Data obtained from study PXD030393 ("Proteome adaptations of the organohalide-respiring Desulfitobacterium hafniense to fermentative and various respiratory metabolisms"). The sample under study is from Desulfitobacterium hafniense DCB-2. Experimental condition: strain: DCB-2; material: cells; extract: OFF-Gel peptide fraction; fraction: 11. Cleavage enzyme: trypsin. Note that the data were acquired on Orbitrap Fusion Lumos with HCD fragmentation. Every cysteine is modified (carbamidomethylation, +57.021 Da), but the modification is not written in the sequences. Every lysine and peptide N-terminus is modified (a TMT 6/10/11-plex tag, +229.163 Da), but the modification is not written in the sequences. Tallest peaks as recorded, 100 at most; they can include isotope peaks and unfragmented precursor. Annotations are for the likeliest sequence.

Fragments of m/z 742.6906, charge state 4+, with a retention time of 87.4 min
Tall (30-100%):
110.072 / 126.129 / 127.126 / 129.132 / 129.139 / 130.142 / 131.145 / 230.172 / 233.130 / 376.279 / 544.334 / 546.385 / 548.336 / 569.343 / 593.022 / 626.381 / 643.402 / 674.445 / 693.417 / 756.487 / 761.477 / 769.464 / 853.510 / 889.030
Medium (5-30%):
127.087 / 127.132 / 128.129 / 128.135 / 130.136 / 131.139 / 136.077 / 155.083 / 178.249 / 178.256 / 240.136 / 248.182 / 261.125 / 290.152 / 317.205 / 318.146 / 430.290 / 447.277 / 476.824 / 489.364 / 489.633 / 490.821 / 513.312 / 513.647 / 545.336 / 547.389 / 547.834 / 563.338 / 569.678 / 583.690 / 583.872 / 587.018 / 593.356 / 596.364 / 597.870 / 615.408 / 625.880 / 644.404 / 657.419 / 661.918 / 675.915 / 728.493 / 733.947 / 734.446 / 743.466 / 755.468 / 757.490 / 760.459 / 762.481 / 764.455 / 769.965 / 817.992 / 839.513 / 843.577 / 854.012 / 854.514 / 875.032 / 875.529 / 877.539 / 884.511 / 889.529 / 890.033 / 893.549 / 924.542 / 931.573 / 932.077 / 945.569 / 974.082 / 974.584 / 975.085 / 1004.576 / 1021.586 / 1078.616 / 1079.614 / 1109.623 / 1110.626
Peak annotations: 376.28 = y1 +K, 489.36 = y2 +I, 546.39 = y3 +G, 674.45 = y4 +Q, 761.48 = y5 +S, 924.54 = y6 +Y, 1078.62 = y8 +GP, 317.21 = b1 +S, 430.29 = b2 +I, 544.33 = b3 +N, 643.40 = b4 +V, 756.49 = b5 +L, 893.55 = b6 +H, 447.28 = b6 2+, 1109.62 = b8 +TD, 733.95 = b9 2+ +K, 489.63 = b9 3+, 769.46 = b10 2+ +A, 513.31 = b10 3+, 817.99 = b11 2+ +P, 853.51 = b12 2+ +A, 569.34 = b12 3+, 889.03 = b13 2+ +A, 593.02 = b13 3+, 945.57 = b14 2+ +I, 974.08 = b15 2+ +G, 657.42 = y4-NH3, 1004.58 = y7-NH3, 626.38 = b4-NH3, 760.46 = b10-H2O 2+, 615.41 = a4, 728.49 = a5, 127.09 = internal GP-CO, 155.08 = internal GP, 233.13 = internal PY-CO, 240.14 = internal APA, 261.13 = internal PY, 318.15 = internal GPY, 110.07 = H immonium, 136.08 = Y immonium, 230.17 = intact tag, 126.13 = reporter, 127.13 = reporter, 127.13 = reporter, 128.13 = reporter, 128.14 = reporter, 129.13 = reporter, 129.14 = reporter, 130.14 = reporter, 130.14 = reporter, 131.14 = reporter, 131.15 = reporter, 513.65 = b10 3+ isotope, 545.34 = b3 isotope, 547.39 = y3 isotope, 569.68 = b12 3+ isotope, 593.36 = b13 3+ isotope, 644.40 = b4 isotope, 734.45 = b9 2+ isotope, 757.49 = b5 isotope, 762.48 = y5 isotope, 769.97 = b10 2+ isotope, 854.01 = b12 2+ isotope, 854.51 = b12 2+ 2nd isotope, 889.53 = b13 2+ isotope, 890.03 = b13 2+ 2nd isotope, 974.58 = b15 2+ isotope, 975.09 = b15 2+ 2nd isotope, 1079.61 = y8 isotope, 1110.63 = b8 isotope
ID: SINVLHTDKAPAAIGPYSQGIK
Confidence in the match: high, 99%
Other possibilities: none
PTMs: only the fixed ones
Elemental formula: C126[13C]12H226N31[15N]3O37
Monoisotopic mass: 2966.7162 Da
Precursor mass error: +5.8 ppm
Protein: Endoribonuclease L-PSP (Dhaf_1323, B8G261)
Location: 2-23
Observed mass: 2966.733 Da
Stretches of unproven order: T7-D8